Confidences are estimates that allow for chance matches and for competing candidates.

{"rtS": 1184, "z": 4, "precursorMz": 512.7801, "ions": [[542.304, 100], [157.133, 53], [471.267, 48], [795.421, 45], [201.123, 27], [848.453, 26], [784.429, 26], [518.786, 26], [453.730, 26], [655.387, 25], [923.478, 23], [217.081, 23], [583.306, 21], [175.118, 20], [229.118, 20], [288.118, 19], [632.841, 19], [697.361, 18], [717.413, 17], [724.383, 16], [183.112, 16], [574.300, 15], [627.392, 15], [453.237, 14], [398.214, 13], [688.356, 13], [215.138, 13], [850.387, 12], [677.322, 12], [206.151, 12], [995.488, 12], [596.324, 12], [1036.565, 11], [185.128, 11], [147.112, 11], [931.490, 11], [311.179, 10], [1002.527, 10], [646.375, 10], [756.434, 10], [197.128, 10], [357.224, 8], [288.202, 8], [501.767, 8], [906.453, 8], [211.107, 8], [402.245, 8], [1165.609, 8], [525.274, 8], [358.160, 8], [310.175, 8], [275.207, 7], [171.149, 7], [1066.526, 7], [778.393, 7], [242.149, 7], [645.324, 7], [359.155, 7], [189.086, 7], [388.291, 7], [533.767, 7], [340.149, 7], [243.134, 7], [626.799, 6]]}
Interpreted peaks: y1 +R (175.118), y2 +L (288.202), y3 +N (402.245), y4 +H[+57.0215] (596.324), y5 +Q (724.383), y6 +A (795.421), y6²⁺ (398.214), y7 +Q (923.478), y8 +L (1036.565), y8²⁺ (518.786), y9 +E (1165.609), y9²⁺ (583.306), y10²⁺ +V (632.841), y11²⁺ +E (697.361), b3 +RTV (357.224), b4 +N (471.267), b5 +A (542.304), b6 +L (655.387), b7 +E (784.429), y6-NH3 (778.393), y7-NH3 (906.453), y7-NH3²⁺ (453.730), y9-H2O²⁺ (574.300), y11-H2O²⁺ (688.356), b5-NH3 (525.274), a6 (627.392), a7 (756.434), int(AL-CO) (157.133), int(TV-H2O) (183.112), int(AL) (185.128), int(TV) (201.123), int(EV-H2O) (211.107), int(LE-CO) (215.138), int(EV) (229.118), int(LQ) (242.149), int(LE) (243.134), int(EVE-H2O) (340.149), int(EVE) (358.160)
Possible sequences:
1. RTVNALEVELQAQH[+57.0215]NLR - 0.90
Elemental formula: C86H146N30O28; Monoisotopic mass: 2047.0923 Da; Intensity explained: 72%; Residues the ladder does not order: R1-V3

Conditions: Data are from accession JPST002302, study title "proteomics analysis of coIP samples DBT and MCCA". Sample species: Mus musculus. Recorded for this sample: treatment: anti-MCCA antibody pull-down. Enzymatic digestion was performed using trypsin. Run on Q Exactive, fragmented with HCD.